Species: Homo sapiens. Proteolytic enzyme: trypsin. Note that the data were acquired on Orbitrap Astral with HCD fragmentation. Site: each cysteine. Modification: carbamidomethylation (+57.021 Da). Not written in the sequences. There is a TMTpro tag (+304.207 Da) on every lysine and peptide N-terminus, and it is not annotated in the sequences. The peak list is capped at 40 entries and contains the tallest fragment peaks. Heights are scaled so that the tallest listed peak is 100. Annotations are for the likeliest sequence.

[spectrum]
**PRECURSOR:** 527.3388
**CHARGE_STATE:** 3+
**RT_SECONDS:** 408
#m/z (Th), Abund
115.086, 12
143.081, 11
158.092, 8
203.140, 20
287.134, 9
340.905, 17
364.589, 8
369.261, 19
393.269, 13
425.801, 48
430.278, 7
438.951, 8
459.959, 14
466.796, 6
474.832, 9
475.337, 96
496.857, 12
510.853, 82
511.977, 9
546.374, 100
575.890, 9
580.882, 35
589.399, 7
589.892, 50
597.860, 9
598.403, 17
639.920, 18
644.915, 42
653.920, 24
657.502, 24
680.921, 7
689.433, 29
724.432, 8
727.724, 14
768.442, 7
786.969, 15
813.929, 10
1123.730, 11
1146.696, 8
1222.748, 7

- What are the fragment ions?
  203.14,y2+ +AL
369.26,b1++ +K
425.80,b2++ +L
475.34,b3++ +V
510.85,b4++ +A
546.37,b5++ +A
589.89,b6++ +S
653.92,b7++ +Q
689.43,b8++ +A
580.88,b6-H2O++
644.92,b7-H2O++
680.92,b8-NH3++
115.09,AA-CO internal
143.08,AA internal
287.13,ASQ internal

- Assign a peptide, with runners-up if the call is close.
  KLVAASQAAL (high)

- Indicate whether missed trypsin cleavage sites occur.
  missed=1; after K1.

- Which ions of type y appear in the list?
  y2.

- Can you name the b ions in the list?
  b1, b2, b3, b4, b5, b6, b7 and b8.

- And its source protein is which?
  Albumin (ALB, P02768), residues 598 to 607.